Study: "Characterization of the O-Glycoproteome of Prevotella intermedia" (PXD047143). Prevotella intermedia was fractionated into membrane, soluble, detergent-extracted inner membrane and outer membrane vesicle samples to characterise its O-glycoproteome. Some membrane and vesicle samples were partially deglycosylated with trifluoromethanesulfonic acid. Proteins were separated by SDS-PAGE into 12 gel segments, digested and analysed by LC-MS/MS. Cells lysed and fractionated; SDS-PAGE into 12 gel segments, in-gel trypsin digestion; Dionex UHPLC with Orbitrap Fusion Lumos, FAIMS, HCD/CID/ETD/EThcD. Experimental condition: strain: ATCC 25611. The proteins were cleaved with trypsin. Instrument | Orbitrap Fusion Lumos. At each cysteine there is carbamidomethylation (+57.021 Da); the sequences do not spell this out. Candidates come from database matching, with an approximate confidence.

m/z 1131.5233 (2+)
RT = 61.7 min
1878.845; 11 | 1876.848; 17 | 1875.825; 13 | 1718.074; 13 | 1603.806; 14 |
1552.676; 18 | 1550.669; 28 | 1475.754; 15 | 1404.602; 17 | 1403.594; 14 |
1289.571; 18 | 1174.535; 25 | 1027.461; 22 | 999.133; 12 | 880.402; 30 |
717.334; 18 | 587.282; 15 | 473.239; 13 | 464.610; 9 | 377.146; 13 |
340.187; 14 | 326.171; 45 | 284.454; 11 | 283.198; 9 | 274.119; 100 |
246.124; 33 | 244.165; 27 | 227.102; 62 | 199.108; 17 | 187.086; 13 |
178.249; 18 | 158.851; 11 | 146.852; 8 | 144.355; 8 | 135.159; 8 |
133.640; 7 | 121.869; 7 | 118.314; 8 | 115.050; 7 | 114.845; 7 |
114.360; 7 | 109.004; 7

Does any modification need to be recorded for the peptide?
None to report.

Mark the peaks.
244.165 [y2 +PK], 717.334 [y6], 880.402 [y7 +Y], 1027.461 [y8 +F], 1174.535 [y9 +F], 1289.571 [y10 +D], 1403.594 [y11 +N], 1550.669 [y12 +F], 1875.825 [y15 +PEV], 274.119 [b2 +SW], 246.124 [a2], 199.108 [int(PE-CO)], 227.102 [int(PE)], 326.171 [int(PEV)], 340.187 [int(LPE)], 377.146 [int(FND)], 473.239 [int(PEVF)], 587.282 [int(PEVFN)], 1404.602 [y11 M+1]

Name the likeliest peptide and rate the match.
1) SWLPEVFNDFFYNNNMPK, probability 99%

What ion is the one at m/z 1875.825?
Assignment for m/z 1875.825: y15, i.e. the last 15 residues (PEVFNDFFYNNNMPK), charge 1+.